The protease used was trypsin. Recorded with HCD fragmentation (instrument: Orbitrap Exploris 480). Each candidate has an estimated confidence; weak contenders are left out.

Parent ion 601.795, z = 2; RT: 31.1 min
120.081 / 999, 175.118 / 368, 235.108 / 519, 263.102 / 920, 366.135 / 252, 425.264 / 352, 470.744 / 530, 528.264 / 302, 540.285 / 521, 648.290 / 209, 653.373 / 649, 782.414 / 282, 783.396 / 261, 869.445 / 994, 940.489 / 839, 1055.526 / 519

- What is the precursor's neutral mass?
  Taking the proton mass 1.00728 off the m/z and then multiplying by 2 gives 1201.575 Da.

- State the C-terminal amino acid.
  Arginine (R).

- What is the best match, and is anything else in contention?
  {"FDASELDHLR": 0.99}

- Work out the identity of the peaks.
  [(175.118, "y(1)"), (425.264, "y(3)"), (540.285, "y(4)"), (653.373, "y(5)"), (782.414, "y(6)"), (869.445, "y(7)"), (940.489, "y(8)"), (470.744, "y(8)(2+)"), (1055.526, "y(9)"), (528.264, "y(9)(2+)"), (263.102, "b(2)"), (235.108, "a(2)"), (120.081, "immonium F")]

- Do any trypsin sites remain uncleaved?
  No site was missed.

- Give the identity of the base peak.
  m/z 120.081, ion immonium F, the immonium ion of phenylalanine.